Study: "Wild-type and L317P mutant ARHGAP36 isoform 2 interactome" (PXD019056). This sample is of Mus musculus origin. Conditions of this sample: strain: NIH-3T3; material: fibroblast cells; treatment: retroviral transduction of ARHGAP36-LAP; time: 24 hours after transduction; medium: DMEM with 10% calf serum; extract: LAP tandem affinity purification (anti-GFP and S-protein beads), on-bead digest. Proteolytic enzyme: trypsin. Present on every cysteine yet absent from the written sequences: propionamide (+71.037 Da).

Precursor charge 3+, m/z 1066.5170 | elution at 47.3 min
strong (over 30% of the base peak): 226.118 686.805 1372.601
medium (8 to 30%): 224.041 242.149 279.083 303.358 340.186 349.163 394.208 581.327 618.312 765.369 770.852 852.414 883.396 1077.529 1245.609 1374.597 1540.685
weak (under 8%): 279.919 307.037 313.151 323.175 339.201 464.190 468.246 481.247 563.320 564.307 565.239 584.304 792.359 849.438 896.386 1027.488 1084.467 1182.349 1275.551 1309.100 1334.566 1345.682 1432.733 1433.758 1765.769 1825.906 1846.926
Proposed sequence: QLPLEPGNPTGQISPQPAPPQEECPSSEAK (90%)
Modified residues: only the fixed ones | Chemical formula: C137H217N37O49S | Intensity explained: 67% | Bonds covered: 10 of 29 | Source protein: MAP7 domain-containing protein 1 (Map7d1, A2AJI0) | Organism: Mus musculus | Residues whose order the peaks leave open: Q1-L2, L4-E5, P6-N8, P9-S14, P15-Q16, P17-A18, P20-E23, P25-K30
Matched peaks:
mz,ion
226.12,internal PQ
242.15,b2
313.15,internal NPT
339.20,b3
340.19,internal PLE
394.21,internal PQPA
563.32,b5-H2O
564.31,b5-NH3
581.33,b5
584.30,internal PTGQIS
618.31,y6
686.81,y12^2
770.85,y14^2
792.36,y7
849.44,b8
883.40,y16^2
1275.55,y11
1309.10,y25^2
1372.60,y12
1432.73,b14
1540.69,y14